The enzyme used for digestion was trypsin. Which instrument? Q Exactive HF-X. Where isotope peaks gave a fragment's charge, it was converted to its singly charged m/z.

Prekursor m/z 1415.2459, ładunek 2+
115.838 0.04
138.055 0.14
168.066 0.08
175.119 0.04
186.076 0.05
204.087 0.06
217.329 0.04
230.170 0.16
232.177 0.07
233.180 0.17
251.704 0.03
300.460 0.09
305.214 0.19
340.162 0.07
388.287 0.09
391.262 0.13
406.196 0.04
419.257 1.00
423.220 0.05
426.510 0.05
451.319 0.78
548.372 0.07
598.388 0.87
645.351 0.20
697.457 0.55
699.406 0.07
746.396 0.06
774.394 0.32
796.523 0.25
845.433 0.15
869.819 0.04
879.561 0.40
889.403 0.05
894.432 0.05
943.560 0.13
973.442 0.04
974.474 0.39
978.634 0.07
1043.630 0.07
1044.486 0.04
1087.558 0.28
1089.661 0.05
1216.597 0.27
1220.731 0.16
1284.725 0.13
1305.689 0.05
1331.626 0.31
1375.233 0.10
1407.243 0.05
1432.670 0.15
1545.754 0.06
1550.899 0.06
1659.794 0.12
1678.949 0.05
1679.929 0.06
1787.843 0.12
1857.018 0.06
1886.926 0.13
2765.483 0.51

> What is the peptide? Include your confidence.
[TMTpro]-NPEEAELEDTLNQVM[Oxidation]VVFK[TMTpro]
Probability: 0.99

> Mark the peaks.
{"cleaved tag": 305.214, "a1": 391.262, "b1": 419.257, "y1": 451.319, "y2": 598.388, "b3": 645.351, "y3": 697.457, "y9++": 699.406, "a4": 746.396, "b4": 774.394, "y4": 796.523, "b5": 845.433, "y5-CH4SO": 879.561, "y5": 943.560, "b6": 974.474, "y6-CH4SO": 978.634, "b7": 1087.558, "b8": 1216.597, "y8-CH4SO": 1220.731, "y8": 1284.725, "b9": 1331.626, "b10": 1432.670, "b11": 1545.754, "b12": 1659.794, "y12-CH4SO": 1678.949, "y12-CH4SO isotope": 1679.929, "b13": 1787.843, "b14": 1886.926}

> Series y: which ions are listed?
y1, y2, y3, y4, y5, y8 and y9.

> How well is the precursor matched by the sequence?
The m/z calculates to 1415.2454, so the error is +0.3 ppm.